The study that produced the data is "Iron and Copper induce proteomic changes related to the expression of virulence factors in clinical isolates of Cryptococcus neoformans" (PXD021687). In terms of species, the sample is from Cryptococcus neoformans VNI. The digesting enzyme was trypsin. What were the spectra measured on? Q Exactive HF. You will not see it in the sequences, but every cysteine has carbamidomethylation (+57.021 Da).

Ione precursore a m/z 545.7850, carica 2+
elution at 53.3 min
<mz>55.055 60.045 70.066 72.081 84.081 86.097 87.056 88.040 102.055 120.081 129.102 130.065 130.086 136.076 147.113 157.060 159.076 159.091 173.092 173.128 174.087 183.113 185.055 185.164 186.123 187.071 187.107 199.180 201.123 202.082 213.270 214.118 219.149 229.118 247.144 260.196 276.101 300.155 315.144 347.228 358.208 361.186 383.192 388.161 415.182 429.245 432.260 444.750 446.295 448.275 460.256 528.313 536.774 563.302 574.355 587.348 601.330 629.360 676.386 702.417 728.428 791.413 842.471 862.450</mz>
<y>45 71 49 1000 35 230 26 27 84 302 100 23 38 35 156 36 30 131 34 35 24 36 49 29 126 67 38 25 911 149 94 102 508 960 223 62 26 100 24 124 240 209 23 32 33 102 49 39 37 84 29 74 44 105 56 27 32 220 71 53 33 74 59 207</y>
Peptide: VEADLDTSLK
Reliability: confident, 99%
Formula: C46H79N11O19
Theoretical neutral mass: 1089.5554 Da
Backbone bonds with an ion: 8 of 9
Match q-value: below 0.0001
Organism: Cryptococcus neoformans
Measured neutral mass: 1089.555 Da
Fragment matches: 72.08 immonium V, 229.12 b2, 201.12 a2, 86.10 immonium L/I, 862.45 y8, 147.11 y1, 347.23 y3, 563.30 y5, 300.16 b3, 129.10 y1-H2O, 102.06 immonium E, 448.28 y4, 791.41 y7, 676.39 y6, 60.05 immonium S, 187.07 int AD, 260.20 y2, 536.77 precursor-H2O++, 130.09 y1-NH3, 84.08 immonium K-NH3, 415.18 b4, 159.08 int AD-CO, 88.04 immonium D
Likely interfering peptide: FVNVTVAPGGK (2+), giving 247.14 b2, 358.21 y4, 361.19 b3, 429.25 y5, 460.26 b4, 528.31 y6, 629.36 y7, 728.43 y8, 842.47 y9